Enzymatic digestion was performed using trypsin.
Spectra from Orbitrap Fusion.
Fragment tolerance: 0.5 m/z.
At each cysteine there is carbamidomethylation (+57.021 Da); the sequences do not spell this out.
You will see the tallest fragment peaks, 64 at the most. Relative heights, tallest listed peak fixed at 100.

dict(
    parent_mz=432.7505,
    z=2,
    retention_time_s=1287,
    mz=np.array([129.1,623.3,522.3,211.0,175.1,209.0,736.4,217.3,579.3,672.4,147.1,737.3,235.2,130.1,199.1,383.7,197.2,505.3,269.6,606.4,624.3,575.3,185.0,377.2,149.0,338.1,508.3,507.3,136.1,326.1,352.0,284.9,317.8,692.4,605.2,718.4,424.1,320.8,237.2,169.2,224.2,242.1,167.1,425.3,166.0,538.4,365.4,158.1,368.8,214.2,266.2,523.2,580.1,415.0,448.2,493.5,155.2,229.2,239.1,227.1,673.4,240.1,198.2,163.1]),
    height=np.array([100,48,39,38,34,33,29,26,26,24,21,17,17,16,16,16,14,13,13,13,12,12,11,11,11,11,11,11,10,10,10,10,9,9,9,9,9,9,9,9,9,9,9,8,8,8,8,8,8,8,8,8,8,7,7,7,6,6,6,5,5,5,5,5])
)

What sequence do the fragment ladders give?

A precursor at m/z 432.7505 with charge 2+ means a neutral mass of 863.486 Da.

The y-ion series, read from the C-terminus, with a start of 19.018 (water plus a proton):
y1 175.1: +156.1 = R
y2 338.1: +163.0 = Y
y4 522.3: +184.2 = a gap (could be A + L/I, or P + S, in either order)
y5 623.3: +101.0 = T
y6 736.4: +113.1 = L/I
What remains between the final y ion and the whole peptide (MH+)? 128.1 = K/Q

From these steps alone: (K/Q)LT<184.2>YR. I and L are not distinguished.

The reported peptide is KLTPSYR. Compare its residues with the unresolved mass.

- PS: calculated 184.085, observed 184.2
Peptide mass: 863.487 Da (calculated).

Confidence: almost certain
Peak identities: 623.3 -> y5; 522.3 -> y4; 175.1 -> y1; 736.4 -> y6; 672.4 -> b6-18; 737.3 -> y6 M+1; 505.3 -> y4-17; 606.4 -> y5-17; 624.3 -> y5 M+1; 338.1 -> y2; 136.1 -> immonium Y; 326.1 -> b3-17; 424.1 -> prec-18(2+); 224.2 -> b2-18; 242.1 -> b2; 158.1 -> y1-17; 368.8 -> y6(2+); 214.2 -> a2; 523.2 -> y4 M+1